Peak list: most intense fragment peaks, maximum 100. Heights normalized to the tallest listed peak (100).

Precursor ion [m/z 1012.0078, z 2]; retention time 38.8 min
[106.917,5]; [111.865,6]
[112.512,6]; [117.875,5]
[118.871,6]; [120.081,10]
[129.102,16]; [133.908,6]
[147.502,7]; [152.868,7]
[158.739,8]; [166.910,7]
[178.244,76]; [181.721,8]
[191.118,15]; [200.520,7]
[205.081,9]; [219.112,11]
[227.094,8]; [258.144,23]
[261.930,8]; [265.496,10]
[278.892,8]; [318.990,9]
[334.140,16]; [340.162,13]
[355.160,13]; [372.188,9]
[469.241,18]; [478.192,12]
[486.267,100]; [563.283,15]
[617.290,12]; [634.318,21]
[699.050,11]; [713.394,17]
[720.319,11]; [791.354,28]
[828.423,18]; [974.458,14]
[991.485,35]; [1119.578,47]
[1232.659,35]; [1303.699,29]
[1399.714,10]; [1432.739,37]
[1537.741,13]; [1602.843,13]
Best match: AFDSGIEAIKYDNLPNQK [99%]
Theoretical neutral mass: 2022.0058 Da | Mass error: -2.4 ppm | Termini: one end was not made by the enzyme
Assigned peaks:
120.081,Imm-F
129.102,y1-18
191.118,a2
219.112,b2
258.144,y2-17
334.140,b3
340.162,int PNQ
372.188,y3-17
469.241,y4-17
478.192,b5
486.267,y4
713.394,y6
720.319,b7
791.354,b8
828.423,y7
974.458,y8-17
991.485,y8
1119.578,y9
1232.659,y10
1303.699,y11
1432.739,y12
1537.741,b14
1602.843,y14

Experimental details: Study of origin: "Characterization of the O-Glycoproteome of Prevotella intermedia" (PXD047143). Organism(s): Prevotella intermedia ATCC 25611 = DSM 20706. The sample: strain: ATCC 25611. The enzyme used for digestion was trypsin. Instrument | Orbitrap Fusion Lumos.